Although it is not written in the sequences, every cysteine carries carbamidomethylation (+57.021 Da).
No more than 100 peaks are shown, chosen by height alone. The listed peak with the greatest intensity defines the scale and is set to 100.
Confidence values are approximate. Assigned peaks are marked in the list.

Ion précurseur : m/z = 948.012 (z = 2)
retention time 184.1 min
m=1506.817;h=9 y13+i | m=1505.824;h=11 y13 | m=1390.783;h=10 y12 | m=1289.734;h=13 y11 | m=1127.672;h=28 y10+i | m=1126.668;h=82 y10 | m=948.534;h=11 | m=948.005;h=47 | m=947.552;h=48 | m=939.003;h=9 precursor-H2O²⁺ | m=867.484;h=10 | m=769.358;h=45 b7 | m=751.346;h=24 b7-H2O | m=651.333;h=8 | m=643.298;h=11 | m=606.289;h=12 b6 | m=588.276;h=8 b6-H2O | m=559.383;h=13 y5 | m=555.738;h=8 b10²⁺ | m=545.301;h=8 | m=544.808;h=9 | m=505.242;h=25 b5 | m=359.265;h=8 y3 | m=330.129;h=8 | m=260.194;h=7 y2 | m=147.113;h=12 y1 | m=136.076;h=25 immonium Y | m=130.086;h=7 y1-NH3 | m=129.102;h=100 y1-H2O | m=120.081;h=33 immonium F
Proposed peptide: GGFKDTYPEDLLTVVLK (high)
PTMs: none | Calculated mass: 1894.0088 Da | Backbone bonds with an ion: 9 of 16 | Neutral mass: 1894.009 Da | Order taken from the database: G1-K4, P8-D10, T13-V14

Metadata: Peptides were generated by digestion with trypsin. Instrument: Q Exactive.